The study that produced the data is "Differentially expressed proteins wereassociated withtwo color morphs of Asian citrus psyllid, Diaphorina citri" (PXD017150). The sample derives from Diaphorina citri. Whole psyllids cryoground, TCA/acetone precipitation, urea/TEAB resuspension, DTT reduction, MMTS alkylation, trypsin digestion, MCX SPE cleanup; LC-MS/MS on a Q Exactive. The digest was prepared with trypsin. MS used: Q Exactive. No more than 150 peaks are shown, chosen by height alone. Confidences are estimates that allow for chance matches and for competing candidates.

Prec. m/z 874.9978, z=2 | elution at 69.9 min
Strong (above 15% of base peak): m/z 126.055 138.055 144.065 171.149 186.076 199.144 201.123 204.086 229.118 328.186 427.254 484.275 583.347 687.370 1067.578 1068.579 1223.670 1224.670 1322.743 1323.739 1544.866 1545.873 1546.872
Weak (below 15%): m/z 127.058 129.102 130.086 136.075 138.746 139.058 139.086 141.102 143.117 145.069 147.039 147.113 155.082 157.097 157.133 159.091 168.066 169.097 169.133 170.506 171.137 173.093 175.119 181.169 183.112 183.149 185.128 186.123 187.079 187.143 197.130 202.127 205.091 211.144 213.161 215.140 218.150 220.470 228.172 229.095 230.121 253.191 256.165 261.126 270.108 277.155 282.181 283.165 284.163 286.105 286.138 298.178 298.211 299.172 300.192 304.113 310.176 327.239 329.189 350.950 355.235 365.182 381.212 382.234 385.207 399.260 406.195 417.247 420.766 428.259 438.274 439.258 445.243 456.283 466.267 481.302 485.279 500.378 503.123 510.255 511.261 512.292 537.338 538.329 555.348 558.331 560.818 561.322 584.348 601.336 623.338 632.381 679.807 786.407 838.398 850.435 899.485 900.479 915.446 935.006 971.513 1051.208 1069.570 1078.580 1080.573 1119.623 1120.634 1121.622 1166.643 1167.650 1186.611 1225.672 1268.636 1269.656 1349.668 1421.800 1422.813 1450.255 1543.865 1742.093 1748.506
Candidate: VEVVVGVPAIYLEYAK
Estimated probability: 99%
Modified residues: none; Formula: C84H133N17O23; Explained intensity: 58%; From protein: Triosephosphate isomerase (LOC103511512, A0A1S4EEH3); Residues: 36-51; Neutral mass: 1747.981 Da; Order not shown by the fragments: V1-E2, P8-A9
Interpreted peaks: 129.102 y1-H2O | 130.086 y1-NH3 | 136.075 immonium Y | 141.102 internal-PA-CO | 147.113 y1 | 157.097 internal-VG | 157.133 internal-AI-CO | 169.097 internal-PA | 169.133 internal-VP-CO | 171.149 internal-VV-CO | 185.128 internal-AI | 197.130 internal-VP | 199.144 internal-VV | 201.123 a2 | 202.127 a2 iso1 | 218.150 y2 | 229.118 b2 | 230.121 b2 iso1 | 256.165 internal-VVG | 277.155 internal-IY | 282.181 internal-PAI | 298.211 internal-VVV | 300.192 a3 | 310.176 b3-H2O | 328.186 b3 | 329.189 b3 iso1 | 355.235 internal-VVVG | 381.212 y3 | 399.260 a4 | 406.195 internal-YLE | 427.254 b4 | 428.259 b4 iso1 | 445.243 internal-PAIY | 510.255 y4 | 511.261 y4 iso1 | 555.348 a6 | 558.331 internal-PAIYL | 583.347 b6 | 584.348 b6 iso1 | 623.338 y5 | 687.370 internal-PAIYLE | 786.407 y6 | 899.485 y7 | 1067.578 y9 | 1068.579 y9 iso1 | 1166.643 y10 | 1167.650 y10 iso1 | 1223.670 y11 | 1224.670 y11 iso1 | 1225.672 y11 iso2 | 1322.743 y12 | 1323.739 y12 iso1 | 1421.800 y13 | 1422.813 y13 iso1